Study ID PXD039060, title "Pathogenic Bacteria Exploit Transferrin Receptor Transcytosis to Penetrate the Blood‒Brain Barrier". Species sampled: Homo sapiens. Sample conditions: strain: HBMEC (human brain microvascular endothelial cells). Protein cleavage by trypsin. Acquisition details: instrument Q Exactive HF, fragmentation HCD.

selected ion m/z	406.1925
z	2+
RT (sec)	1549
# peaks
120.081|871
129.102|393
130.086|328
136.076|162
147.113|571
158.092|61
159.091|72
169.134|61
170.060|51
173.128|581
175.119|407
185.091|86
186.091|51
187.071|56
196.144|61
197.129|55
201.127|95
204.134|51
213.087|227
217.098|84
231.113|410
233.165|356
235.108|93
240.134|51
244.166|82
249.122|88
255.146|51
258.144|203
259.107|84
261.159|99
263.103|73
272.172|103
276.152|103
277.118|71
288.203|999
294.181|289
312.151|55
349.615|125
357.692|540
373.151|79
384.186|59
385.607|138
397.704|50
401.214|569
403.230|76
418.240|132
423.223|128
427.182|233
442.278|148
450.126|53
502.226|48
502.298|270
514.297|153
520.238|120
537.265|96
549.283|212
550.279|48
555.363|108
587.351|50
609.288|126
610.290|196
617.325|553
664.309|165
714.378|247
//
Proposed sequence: FDMSGVR
Probability correct: 95%
Modifications: none
Chemical formula: C34H54N10O11S
Theoretical neutral mass: 810.3694 Da
Mass error: +1.3 ppm
Explained intensity: 21%
Bond coverage: 4 of 6
Precursor neutral mass: 810.370 Da
Marked peaks: 120.081 is immonium F; 158.092 is y1-NH3+; 175.119 is y1+; 235.108 is a2+; 263.103 is b2+; 401.214 is y4-NH3+; 418.240 is y4+; 549.283 is y5+; 664.309 is y6+